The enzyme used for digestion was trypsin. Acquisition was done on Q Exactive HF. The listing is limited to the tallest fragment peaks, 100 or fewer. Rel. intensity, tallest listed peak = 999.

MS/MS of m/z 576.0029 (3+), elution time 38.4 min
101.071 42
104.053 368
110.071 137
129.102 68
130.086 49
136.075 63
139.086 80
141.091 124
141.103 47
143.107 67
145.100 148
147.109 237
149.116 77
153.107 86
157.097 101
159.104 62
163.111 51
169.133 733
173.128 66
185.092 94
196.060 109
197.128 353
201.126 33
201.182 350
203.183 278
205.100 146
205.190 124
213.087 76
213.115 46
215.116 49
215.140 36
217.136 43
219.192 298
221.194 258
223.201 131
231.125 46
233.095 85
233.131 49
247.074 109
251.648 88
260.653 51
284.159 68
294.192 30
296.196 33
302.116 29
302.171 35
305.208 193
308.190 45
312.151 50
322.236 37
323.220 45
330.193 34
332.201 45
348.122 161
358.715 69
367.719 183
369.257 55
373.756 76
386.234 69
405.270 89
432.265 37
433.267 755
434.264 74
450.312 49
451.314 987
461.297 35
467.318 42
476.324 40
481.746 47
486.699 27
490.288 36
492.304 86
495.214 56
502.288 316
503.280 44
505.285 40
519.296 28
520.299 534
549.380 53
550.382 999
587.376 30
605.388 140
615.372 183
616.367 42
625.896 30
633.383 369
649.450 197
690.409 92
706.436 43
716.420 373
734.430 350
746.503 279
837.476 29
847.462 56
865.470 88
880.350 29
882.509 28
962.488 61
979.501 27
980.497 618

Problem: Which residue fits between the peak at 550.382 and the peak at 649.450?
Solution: The separation is 99.068, consistent with valine (V) at residue mass 99.068.

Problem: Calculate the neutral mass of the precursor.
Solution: A neutral mass of 1724.987 Da follows from (m/z − 1.00728) × 3.

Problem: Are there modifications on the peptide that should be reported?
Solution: Yes; an iTRAQ 8-plex tag on the N-terminus and an iTRAQ 8-plex tag on K10.

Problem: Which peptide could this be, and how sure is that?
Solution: [iTRAQ8plex]-QSLTMDPVVK[iTRAQ8plex] - 99%

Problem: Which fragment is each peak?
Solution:
101.071 imm. Q
104.053 imm. M
169.133 int(PV-CO)
185.092 int(DP-CO)
197.128 int(PV)
205.100 int(TM-CO)
213.087 int(DP)
215.140 int(LT)
233.095 int(TM)
247.074 int(MD)
284.159 int(SLT-H2O)
296.196 int(PVV)
302.171 int(SLT)
305.208 tag ion
312.151 int(DPV)
348.122 int(TMD)
373.756 y4^2+
405.270 a1
433.267 b1
451.314 y1
492.304 a2
502.288 b2-H2O
520.299 b2
550.382 y2
605.388 a3
615.372 b3-H2O
633.383 b3
649.450 y3
706.436 a4
716.420 b4-H2O
734.430 b4
746.503 y4
837.476 a5
847.462 b5-H2O
865.470 b5
962.488 b6-H2O
980.497 b6